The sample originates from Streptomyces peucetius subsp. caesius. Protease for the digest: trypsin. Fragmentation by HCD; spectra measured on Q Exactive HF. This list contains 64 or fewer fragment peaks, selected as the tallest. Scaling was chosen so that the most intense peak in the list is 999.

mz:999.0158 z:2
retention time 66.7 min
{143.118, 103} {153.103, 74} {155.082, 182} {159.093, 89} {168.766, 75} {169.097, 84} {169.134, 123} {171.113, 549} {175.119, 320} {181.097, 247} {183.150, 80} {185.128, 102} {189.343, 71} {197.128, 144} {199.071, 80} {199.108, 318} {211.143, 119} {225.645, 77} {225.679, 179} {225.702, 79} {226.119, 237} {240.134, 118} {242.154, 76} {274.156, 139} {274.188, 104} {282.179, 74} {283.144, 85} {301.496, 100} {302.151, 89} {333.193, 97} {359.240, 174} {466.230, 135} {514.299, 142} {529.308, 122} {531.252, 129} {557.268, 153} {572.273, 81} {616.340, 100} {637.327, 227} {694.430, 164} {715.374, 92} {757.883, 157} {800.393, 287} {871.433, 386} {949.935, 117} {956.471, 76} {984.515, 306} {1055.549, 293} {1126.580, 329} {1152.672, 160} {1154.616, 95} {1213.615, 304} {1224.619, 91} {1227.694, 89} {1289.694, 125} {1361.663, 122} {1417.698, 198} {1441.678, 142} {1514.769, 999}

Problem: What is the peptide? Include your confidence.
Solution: QGVPTPGFSAALAYYDALR - high

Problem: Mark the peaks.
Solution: y14 = 1514.77, int PT-CO = 171.11, b9 = 871.43, b12 = 1126.58, y1 = 175.12, int PT = 199.11, y8 = 984.52, y11 = 1213.62, y9 = 1055.55, y6 = 800.39, int PT-H2O = 181.10, b7 = 637.33, y13 = 1417.70, int PG = 155.08, y3 = 359.24, y14(2+) = 757.88, int VP = 197.13, b5-NH3 = 466.23, int PGFSAA = 531.25, int VP-CO = 169.13, int AL = 185.13, int PGF = 302.15

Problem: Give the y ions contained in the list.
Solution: y1, y3, y6, y8, y9, y11, y13 and y14.